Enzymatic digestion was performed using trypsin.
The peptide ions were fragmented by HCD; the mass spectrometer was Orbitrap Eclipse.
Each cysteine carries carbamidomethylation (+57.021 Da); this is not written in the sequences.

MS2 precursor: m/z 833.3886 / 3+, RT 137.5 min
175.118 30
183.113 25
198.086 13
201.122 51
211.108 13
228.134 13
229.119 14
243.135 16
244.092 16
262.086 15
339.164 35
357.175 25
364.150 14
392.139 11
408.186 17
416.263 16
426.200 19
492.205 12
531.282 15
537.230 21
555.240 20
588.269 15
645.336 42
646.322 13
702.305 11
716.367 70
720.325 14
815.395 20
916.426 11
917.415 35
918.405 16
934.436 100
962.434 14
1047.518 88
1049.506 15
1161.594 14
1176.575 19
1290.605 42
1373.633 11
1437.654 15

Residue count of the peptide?
The peptide has 20 residues.

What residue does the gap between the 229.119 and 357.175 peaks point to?
The spacing comes out at 128.056. That corresponds to glutamine (Q), residue mass 128.059.

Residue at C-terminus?
Arginine [R].

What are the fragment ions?
175.118: y1, 201.122: a2, 211.108: b2-18, 228.134: internal VQ, 229.119: b2, 243.135: internal IE, 244.092: internal NE, 262.086: internal M[Oxidation]N, 339.164: b3-18, 357.175: b3, 364.150: internal SEF, 416.263: y3, 426.200: b4-18, 492.205: internal QSEF, 531.282: y4, 555.240: b5-18, 645.336: y5, 702.305: b6-18, 716.367: y6, 720.325: b6, 815.395: b7-18, 916.426: y7-18, 917.415: y7-17, 934.436: y7, 962.434: b8, 1047.518: y8, 1176.575: y9, 1290.605: y10, 1373.633: y11-64, 1437.654: y11

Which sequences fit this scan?
EVQSEFIEVM[Oxidation]NEIW[Dioxidation]ANDQIR
Match confidence: 0.90
Alternatives: none close

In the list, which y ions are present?
y1, y3, y4, y5, y6, y7, y8, y9, y10 and y11.